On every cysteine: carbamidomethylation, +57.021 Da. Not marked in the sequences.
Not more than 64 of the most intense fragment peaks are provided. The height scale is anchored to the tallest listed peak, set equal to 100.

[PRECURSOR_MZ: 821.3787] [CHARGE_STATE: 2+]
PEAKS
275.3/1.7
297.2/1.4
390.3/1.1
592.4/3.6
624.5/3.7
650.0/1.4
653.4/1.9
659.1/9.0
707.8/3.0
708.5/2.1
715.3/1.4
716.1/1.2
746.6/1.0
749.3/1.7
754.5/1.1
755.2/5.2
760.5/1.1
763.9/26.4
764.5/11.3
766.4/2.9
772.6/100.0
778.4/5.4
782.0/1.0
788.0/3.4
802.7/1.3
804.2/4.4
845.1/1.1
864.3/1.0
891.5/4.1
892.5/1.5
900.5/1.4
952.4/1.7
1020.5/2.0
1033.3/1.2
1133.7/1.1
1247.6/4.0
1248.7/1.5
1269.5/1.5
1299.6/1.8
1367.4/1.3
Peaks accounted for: 390.3: y3, 592.4: y5, 778.4: y6, 891.5: y7, 1020.5: y8, 1247.6: y10, 624.5: y10^2+, 707.8: y11^2+, 763.9: y12^2+, 659.1: y11-H3PO4^2+, 297.2: b3-H3PO4, 653.4: b6-H3PO4, 766.4: b7-H3PO4, 952.4: b8-H3PO4, 1269.5: b11-H3PO4, 772.6: precursor-H3PO4^2+, 892.5: y7 isotope, 1248.7: y10 isotope
Best match: NLS(ph)NLEIWSDDKK
Estimated probability: 0.99
Other candidates: none close
Modified residues: phosphorylation on S3; Formula: C68H109N18O27P; Calculated mass: 1640.7447 Da; Precursor mass error: -1.1 ppm; Matched intensity: 78%

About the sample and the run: Sample organism: Arabidopsis thaliana. The study asks how blue light activates the plasma membrane H+-ATPase in Arabidopsis guard cells. Guard cell protoplasts pre-illuminated with red light were given a blue light pulse and sampled before and at timepoints after the pulse for phosphoproteome analysis. Site-directed mutants of AHA1 phosphosites were used to test function. Guard cell protoplasts stopped with TCA; urea lysis, reduction/alkylation, Lys-C/trypsin digestion, phosphopeptide enrichment by HAMMOC (lactic acid-modified titania); nanoLC-MS/MS on C18, LTQ-Orbitrap, DDA top-10. The sample: material: guard cell protoplasts; extract: phosphopeptides (HAMMOC enrichment). The peptides come from proteins digested with trypsin. MS instrument: LTQ Orbitrap. Fragment masses are of low resolution, good to about 0.5 m/z.